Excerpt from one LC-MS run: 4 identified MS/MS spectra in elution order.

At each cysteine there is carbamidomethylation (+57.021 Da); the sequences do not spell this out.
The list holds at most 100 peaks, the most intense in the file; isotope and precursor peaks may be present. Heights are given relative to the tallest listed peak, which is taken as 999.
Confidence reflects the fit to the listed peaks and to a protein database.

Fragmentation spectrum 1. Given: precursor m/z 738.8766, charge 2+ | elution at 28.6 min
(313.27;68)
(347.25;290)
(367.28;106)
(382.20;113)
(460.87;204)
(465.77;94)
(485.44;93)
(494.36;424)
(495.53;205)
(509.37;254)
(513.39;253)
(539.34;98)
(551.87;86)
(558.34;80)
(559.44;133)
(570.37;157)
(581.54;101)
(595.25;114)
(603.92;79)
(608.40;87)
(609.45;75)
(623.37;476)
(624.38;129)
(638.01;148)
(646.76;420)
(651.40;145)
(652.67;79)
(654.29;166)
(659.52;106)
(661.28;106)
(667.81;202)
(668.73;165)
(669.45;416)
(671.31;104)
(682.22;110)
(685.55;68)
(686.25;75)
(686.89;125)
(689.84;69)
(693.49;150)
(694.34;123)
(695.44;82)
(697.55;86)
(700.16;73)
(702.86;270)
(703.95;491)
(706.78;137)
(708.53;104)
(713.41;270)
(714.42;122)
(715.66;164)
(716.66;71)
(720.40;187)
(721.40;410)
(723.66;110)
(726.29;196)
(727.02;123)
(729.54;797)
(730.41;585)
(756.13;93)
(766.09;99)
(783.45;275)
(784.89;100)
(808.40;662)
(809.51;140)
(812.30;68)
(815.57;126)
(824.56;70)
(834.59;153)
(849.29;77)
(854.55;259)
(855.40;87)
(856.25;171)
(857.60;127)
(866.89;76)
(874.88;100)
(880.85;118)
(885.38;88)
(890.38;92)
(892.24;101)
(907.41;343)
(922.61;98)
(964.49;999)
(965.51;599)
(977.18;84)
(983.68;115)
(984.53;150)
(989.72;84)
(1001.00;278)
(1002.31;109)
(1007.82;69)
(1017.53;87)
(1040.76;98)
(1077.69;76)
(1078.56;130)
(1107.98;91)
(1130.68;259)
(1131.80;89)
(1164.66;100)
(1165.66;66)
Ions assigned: 313.27: b(3) | 347.25: y(3) | 382.20: b(4)-H2O | 494.36: y(4) | 513.39: b(5) | 539.34: y(10)²⁺ | 570.37: b(6) | 623.37: y(5) | 624.38: y(5)+i | 646.76: y(12)²⁺ | 669.45: b(7) | 729.54: prec-H2O²⁺ | 783.45: b(8) | 808.40: y(7) | 809.51: y(7)+i | 854.55: b(9) | 855.40: b(9)+i | 907.41: y(8) | 964.49: y(9) | 965.51: y(9)+i | 983.68: b(10) | 1077.69: y(10) | 1130.68: b(11) | 1131.80: b(11)+i | 1164.66: y(11) | 1165.66: y(11)+i
Candidate: ALQSLGVNAEFN[Deamidated]GR (prob. 90%)
Elemental formula: C63H101N19O22
Cleavages seen: 10 of 13
Order not fixed by the main ion series: A1-L2, N12-R14

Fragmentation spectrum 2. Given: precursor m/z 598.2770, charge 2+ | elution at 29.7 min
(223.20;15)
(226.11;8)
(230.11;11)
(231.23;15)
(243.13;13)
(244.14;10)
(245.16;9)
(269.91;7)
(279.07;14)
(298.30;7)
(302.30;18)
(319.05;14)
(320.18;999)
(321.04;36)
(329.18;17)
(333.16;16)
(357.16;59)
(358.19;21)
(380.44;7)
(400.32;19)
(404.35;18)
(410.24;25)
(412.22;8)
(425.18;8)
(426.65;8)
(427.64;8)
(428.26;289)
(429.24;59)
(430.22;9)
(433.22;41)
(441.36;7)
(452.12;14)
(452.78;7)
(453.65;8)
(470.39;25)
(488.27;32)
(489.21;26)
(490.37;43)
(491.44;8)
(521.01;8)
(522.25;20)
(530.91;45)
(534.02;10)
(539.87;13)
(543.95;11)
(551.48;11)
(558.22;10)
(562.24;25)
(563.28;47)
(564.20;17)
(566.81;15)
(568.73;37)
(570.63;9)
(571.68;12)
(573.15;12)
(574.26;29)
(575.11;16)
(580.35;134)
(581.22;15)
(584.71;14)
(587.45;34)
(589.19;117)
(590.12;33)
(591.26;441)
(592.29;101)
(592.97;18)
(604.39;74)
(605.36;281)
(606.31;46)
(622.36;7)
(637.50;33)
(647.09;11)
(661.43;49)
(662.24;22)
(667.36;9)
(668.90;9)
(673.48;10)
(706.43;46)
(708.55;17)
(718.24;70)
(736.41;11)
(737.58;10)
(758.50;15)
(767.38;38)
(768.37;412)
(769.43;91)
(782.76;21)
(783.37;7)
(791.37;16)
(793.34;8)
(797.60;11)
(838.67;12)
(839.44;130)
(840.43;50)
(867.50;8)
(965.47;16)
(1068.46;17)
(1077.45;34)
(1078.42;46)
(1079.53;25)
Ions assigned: 410.24: b(5)-H2O | 428.26: b(5) | 429.24: b(5)+i | 490.37: y(5) | 491.44: y(5)+i | 563.28: a(6) | 587.45: y(6)-H2O | 589.19: prec-H2O²⁺ | 591.26: b(6) | 592.29: b(6)+i | 605.36: y(6) | 606.31: y(6)+i | 706.43: b(7) | 768.37: y(7) | 769.43: y(7)+i | 839.44: y(8) | 840.43: y(8)+i | 1078.42: b(11) | 1079.53: b(11)+i
Candidate: GGEIAYDN[Deamidated]GSLV (prob. 95%)
Elemental formula: C51H78N12O21
Cleavages seen: 5 of 11
Order not fixed by the main ion series: G1-I4, N8-L11

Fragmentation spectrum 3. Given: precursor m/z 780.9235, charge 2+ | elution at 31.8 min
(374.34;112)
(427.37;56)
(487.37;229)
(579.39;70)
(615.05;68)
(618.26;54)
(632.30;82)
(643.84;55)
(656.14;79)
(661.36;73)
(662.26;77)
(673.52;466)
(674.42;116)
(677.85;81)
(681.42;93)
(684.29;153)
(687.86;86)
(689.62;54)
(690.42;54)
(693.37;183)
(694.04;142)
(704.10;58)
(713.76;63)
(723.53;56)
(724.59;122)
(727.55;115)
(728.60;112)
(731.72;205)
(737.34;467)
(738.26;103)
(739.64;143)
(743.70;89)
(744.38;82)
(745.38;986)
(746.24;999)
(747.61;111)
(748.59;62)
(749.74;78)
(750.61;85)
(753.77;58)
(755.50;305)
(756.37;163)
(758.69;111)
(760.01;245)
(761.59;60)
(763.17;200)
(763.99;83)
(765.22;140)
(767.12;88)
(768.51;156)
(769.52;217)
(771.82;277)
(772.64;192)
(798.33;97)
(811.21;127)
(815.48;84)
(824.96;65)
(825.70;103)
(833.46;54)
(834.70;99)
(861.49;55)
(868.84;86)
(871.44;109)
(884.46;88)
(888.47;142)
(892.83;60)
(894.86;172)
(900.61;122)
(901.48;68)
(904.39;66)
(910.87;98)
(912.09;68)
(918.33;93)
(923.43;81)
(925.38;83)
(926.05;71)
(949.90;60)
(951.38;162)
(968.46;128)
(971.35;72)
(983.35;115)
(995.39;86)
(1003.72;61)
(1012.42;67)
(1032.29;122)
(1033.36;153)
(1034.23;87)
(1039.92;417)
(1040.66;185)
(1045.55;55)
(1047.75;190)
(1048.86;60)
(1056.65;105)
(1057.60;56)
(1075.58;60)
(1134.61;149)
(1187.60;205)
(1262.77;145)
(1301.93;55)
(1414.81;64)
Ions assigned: 374.34: y(3) | 427.37: b(5) | 487.37: y(4) | 661.36: b(7) | 673.52: y(6) | 674.42: y(6)+i | 681.42: y(12)²⁺ | 769.52: y(7)-NH3 | 871.44: b(9)-NH3 | 888.47: b(9) | 900.61: y(8) | 901.48: y(8)+i | 1003.72: b(10) | 1047.75: y(9) | 1048.86: y(9)+i | 1056.65: b(11)-H2O | 1134.61: y(10) | 1187.60: b(12) | 1262.77: y(11)
Candidate: GAAVQSFNLN[Deamidated]ALNIK (prob. 95%)
Elemental formula: C69H113N19O22
Cleavages seen: 9 of 14
Order not fixed by the main ion series: G1-A3, N8-L9, N13-K15

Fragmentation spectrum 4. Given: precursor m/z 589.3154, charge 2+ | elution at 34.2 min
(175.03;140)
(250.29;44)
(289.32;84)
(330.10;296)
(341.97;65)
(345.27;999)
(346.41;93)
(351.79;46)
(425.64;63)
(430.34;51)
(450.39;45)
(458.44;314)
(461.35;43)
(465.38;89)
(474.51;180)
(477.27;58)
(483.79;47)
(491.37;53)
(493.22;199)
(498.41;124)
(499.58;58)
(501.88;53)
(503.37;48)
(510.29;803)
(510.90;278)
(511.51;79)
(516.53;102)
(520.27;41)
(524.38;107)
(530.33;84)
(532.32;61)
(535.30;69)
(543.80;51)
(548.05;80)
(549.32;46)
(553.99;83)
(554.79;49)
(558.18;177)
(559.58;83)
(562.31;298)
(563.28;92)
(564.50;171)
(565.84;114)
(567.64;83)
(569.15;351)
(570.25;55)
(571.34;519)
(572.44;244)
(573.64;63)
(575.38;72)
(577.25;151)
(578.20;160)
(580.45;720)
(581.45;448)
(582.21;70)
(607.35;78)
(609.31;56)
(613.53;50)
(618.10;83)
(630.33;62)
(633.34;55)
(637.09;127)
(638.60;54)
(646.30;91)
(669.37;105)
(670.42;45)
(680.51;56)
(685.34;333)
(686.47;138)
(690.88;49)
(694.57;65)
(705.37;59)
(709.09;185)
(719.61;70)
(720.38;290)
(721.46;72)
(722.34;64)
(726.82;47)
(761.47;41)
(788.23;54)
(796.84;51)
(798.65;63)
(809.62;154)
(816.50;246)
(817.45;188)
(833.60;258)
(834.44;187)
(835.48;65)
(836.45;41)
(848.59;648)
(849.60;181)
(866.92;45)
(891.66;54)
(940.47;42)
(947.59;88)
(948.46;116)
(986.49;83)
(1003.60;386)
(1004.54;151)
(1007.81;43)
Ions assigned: 175.03: y(1) | 330.10: b(3) | 345.27: y(3) | 458.44: y(4) | 474.51: y(8)²⁺ | 493.22: b(4) | 571.34: y(5) | 572.44: y(5)+i | 580.45: prec-H2O²⁺ | 607.35: b(5) | 685.34: y(6) | 686.47: y(6)+i | 720.38: b(6) | 721.46: b(6)+i | 816.50: b(7)-NH3 | 833.60: b(7) | 848.59: y(7) | 849.60: y(7)+i | 947.59: y(8) | 986.49: b(9)-NH3 | 1003.60: b(9) | 1004.54: b(9)+i
Candidate: N[Deamidated]DVYNLLGIR (prob. 85%)
Elemental formula: C52H84N14O17
Cleavages seen: 7 of 9
Order not fixed by the main ion series: N1-D2, G8-I9

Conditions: The material is from Eubacterium limosum. Sample details: strain: ATCC 8486; genome: CP019962.1; material: cells; treatment: gamma-butyrobetaine as growth substrate; dose: 50 mM; medium: defined anaerobic low salt medium. Proteolysis: trypsin. Instrument used: Orbitrap Fusion. Fragments were measured at unit resolution, so match them within 0.5 m/z.